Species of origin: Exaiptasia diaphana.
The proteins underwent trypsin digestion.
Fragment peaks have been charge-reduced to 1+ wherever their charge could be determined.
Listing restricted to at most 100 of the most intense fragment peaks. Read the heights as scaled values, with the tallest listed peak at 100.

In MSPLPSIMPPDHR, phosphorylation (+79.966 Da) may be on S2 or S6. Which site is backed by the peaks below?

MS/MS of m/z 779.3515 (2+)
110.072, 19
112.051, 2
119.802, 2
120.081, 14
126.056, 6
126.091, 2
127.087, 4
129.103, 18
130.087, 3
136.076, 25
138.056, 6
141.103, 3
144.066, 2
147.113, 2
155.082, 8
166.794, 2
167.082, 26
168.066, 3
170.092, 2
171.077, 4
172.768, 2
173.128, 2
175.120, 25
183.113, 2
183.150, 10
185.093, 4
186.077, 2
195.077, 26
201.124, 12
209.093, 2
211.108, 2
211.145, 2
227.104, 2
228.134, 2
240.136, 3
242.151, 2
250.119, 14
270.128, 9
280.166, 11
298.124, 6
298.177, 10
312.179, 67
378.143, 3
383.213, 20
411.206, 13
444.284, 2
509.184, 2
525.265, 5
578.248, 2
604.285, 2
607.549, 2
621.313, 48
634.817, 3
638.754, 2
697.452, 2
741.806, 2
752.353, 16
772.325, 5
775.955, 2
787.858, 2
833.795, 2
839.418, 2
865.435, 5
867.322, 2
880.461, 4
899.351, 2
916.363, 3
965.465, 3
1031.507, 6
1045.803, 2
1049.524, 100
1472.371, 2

A modification at S2 accounts for b(4) at 509.184, y(9)²⁺ at 525.265 and y(9) at 1049.524, whereas one at S6 does not. The modification is assigned to S2: MS[Phospho]PLPSIMPPDHR.

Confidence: secure
Ion assignments: imm. H (110.072), PS-H2O internal (167.082), SI-CO internal (173.128), y(1) (175.120), SI-H2O internal (183.113), PL-CO internal (183.150), PS internal (185.093), SI internal (201.124), PL internal (211.145), LPS-H2O internal (280.166), b(3)-H3PO4 (298.124), LPS internal (298.177), y(2) (312.179), S[Phospho]PL internal (378.143), b(4)-H3PO4 (411.206), b(4) (509.184), y(9)²⁺ (525.265), y(5)-NH3 (604.285), y(5) (621.313), y(6) (752.353), b(8)-H3PO4 (839.418), y(7) (865.435), y(9)-H2O (1031.507), y(9) (1049.524)